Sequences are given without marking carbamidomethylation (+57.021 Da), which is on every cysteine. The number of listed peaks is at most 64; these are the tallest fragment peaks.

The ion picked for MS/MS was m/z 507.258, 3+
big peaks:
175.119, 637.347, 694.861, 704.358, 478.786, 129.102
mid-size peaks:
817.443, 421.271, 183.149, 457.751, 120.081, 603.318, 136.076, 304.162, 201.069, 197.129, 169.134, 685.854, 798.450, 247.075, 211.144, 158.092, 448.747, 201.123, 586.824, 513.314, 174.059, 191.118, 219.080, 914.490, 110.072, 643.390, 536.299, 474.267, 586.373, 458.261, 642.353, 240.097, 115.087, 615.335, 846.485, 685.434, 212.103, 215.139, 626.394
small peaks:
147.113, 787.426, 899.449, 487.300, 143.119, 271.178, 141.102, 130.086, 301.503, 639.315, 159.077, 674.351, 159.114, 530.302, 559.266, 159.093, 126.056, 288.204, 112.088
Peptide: MDTTDDRVVQALR, probability 0.99
Modified residues: none; Chemical formula: C61H106N20O23S; Neutral mass: 1518.752 Da
Ions assigned: 112.088 -> R-NH3 immonium | 158.092 -> y1-NH3 | 175.119 -> y1 | 219.080 -> a2 | 247.075 -> b2 | 271.178 -> y2-NH3 | 288.204 -> y2 | 421.271 -> y7++ | 478.786 -> y8++ | 487.300 -> y4 | 536.299 -> y9++ | 586.373 -> y5 | 586.824 -> y10++ | 637.347 -> y11++ | 685.434 -> y6 | 685.854 -> y12-H2O++ | 694.861 -> y12++

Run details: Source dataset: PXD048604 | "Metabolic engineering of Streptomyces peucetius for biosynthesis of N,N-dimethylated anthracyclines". Sample organism: Streptomyces peucetius subsp. caesius. For digestion, trypsin was used. Instrument: Q Exactive HF; fragmentation: HCD.